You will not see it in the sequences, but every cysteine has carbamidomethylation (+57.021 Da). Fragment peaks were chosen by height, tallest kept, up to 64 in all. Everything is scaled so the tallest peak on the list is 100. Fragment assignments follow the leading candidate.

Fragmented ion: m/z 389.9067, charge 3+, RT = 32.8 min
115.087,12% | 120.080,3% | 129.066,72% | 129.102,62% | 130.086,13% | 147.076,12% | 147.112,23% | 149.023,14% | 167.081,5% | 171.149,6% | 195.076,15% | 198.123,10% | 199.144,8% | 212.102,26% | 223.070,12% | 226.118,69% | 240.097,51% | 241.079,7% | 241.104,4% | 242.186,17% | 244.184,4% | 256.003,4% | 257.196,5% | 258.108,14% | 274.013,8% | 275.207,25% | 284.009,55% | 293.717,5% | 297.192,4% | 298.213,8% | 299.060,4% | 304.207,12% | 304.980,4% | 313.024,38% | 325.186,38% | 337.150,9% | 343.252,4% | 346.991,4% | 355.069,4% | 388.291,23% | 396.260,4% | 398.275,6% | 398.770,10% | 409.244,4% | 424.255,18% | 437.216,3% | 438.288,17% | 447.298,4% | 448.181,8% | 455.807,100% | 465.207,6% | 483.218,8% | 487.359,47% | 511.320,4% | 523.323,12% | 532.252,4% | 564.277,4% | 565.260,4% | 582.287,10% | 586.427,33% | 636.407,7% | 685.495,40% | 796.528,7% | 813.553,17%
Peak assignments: 147.112 [y1+], 275.207 [y2+], 388.291 [y3+], 487.359 [y4+], 244.184 [y4++], 586.427 [y5+], 293.717 [y5++], 685.495 [y6+], 343.252 [y6++], 813.553 [y7+], 455.807 [y8++], 304.207 [y8+++], 258.108 [b2+], 483.218 [b4+], 582.287 [b5+], 129.102 [y1-H2O+], 130.086 [y1-NH3+], 257.196 [y2-H2O+], 796.528 [y7-NH3+], 398.770 [y7-NH3++], 447.298 [y8-NH3++], 511.320 [y9-NH3++], 240.097 [b2-H2O+], 241.079 [b2-NH3+], 337.150 [b3-H2O+], 465.207 [b4-H2O+], 564.277 [b5-H2O+], 565.260 [b5-NH3+], 171.149 [internal VV-CO], 198.123 [internal QP-CO], 199.144 [internal VV], 226.118 [internal QP], 242.186 [internal LK], 298.213 [internal VVV], 325.186 [internal PQV], 424.255 [internal PQVV], 523.323 [internal PQVVV], 636.407 [internal PQVVVL]
Peptide candidates:
1. EQPQVVVLKK | 99%
PTMs: none
Precursor mass error: -3.5 ppm
Intensity explained: 68%
Bonds covered: 8 of 9
Species: Homo sapiens
Observed mass: 1166.698 Da

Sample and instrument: The sample material stems from Homo sapiens. Fragmentation technique: HCD.